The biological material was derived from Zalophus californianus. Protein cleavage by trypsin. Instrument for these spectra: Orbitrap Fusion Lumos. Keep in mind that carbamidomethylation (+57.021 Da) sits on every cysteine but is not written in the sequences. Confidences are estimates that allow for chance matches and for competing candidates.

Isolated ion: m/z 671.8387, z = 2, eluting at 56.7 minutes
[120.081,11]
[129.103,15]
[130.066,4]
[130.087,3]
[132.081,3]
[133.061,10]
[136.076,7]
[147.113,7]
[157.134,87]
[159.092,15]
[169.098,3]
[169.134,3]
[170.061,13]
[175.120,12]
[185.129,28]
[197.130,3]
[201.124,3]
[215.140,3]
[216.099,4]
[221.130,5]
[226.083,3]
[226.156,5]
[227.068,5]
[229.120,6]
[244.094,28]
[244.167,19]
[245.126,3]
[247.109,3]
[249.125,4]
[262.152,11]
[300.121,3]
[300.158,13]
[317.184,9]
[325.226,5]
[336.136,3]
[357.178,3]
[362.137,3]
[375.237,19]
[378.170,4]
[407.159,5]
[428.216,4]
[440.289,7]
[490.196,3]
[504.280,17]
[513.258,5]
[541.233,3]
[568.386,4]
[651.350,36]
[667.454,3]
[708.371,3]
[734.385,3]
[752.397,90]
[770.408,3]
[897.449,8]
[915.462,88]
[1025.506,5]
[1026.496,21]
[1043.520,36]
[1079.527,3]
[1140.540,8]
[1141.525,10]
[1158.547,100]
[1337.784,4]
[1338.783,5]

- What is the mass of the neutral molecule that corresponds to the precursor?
  1341.663 Da, from (m/z − 1.00728) × 2.

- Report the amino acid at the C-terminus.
  R (arginine).

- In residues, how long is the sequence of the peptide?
  It contains 11 residues.

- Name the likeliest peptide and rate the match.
  AIDQYTFELSR - 99%

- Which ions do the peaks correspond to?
  Imm-F 120.081
Imm-Y 136.076
a2 157.134
y1 175.120
b2 185.129
int(LS) 201.124
int(DQ-CO) 216.099
int(TF-CO) 221.130
int(ID) 229.120
int(DQ) 244.094
y2-NH3 245.126
int(TF) 249.125
y2 262.152
b3 300.158
int(IDQ) 357.178
y3 375.237
int(TFE) 378.170
int(DQY) 407.159
b4 428.216
y4 504.280
y8-H2O^2+ 513.258
int(YTFE) 541.233
y5 651.350
y6-H2O 734.385
y6 752.397
y7-H2O 897.449
y7 915.462
y8-H2O 1025.506
y8-NH3 1026.496
y8 1043.520
y9-H2O 1140.540
y9-NH3 1141.525
y9 1158.547

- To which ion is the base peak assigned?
  m/z 1158.547 is due to y9, that is, the last 9 residues (DQYTFELSR), charge 1+.

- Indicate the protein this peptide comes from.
  Vitamin D-binding protein (GC, A0A6J2DNB7), residues 356 to 366.

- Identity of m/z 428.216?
  m/z 428.216: b4, the first 4 residues (AIDQ), charge 1+.

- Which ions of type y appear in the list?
  y1, y2, y3, y4, y5, y6, y7, y8 and y9.